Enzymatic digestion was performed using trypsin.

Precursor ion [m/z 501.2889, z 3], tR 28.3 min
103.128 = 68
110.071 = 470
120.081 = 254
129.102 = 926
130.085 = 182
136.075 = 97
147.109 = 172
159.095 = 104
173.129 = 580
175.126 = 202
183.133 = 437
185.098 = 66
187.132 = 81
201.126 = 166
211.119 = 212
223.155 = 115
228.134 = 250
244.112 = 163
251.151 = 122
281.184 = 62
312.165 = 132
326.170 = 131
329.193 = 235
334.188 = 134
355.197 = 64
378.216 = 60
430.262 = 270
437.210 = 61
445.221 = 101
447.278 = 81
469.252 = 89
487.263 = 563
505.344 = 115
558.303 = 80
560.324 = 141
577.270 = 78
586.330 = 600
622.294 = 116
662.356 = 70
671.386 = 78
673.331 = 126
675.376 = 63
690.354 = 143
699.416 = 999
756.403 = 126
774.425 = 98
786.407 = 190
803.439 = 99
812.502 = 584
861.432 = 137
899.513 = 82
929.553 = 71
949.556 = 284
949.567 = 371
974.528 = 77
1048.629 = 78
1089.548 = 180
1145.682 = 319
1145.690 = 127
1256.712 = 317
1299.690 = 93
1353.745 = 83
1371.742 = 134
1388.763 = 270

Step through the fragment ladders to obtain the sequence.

A precursor at m/z 501.2889 with charge 3+ means a neutral mass of 1500.845 Da.

y ions, from the C-terminus, starting at water plus a proton (19.018):
y? 329.193: +310.175 = an unassigned stretch
y? 487.263: +158.070 = a gap, perhaps A + S, or G + T
y? 586.330: +99.067 = V
y? 699.416: +113.086 = L/I
y? 812.502: +113.086 = L/I
y? 949.556: +137.054 = H
y? 1048.629: +99.073 = V
y? 1145.682: +97.053 = P
y? 1388.763: +243.081 = a gap, perhaps D + Q, or E + N, or G + W
Subtract the last y ion from the whole peptide (MH+): 113.09 = L/I

Stepping through the b ions from the N-terminus, beginning from a proton (1.007):
b2 228.134: +227.127 = a gap, perhaps A + R, or L/I + N, or Q + V
b? 690.354: +462.220 = an unassigned stretch
b? 803.439: +113.085 = L/I

Joining the ladders at b 228.134 and y 1388.763: 114.04 = N
Joining the ladders at b 228.134 and y 1145.682: 129.04 = E

What the steps support is LNEPVHLLV{158.070}{310.175}; they leave the rest open. L is written for L/I.

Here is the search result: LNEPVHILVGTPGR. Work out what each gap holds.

158.070 Da is GT, whose residues add up to 158.069.
310.175 Da is PGR, whose residues add up to 310.175.
The peptide's calculated mass is 1500.841 Da.

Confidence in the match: 99%
Fragment annotation: 329.193 -> y3, 487.263 -> y5, 586.330 -> y6, 699.416 -> y7, 812.502 -> y8, 949.556 -> y9, 1048.629 -> y10, 1145.682 -> y11, 1388.763 -> y13, 228.134 -> b2, 690.354 -> b6, 803.439 -> b7, 312.165 -> y3-NH3, 469.252 -> y5-H2O, 1256.712 -> y12-H2O, 1371.742 -> y13-NH3, 673.331 -> b6-NH3, 786.407 -> b7-NH3, 223.155 -> internal HI-CO, 251.151 -> internal HI, 326.170 -> internal EPV, 334.188 -> internal PVH, 355.197 -> internal VGTP, 110.071 -> imm(H)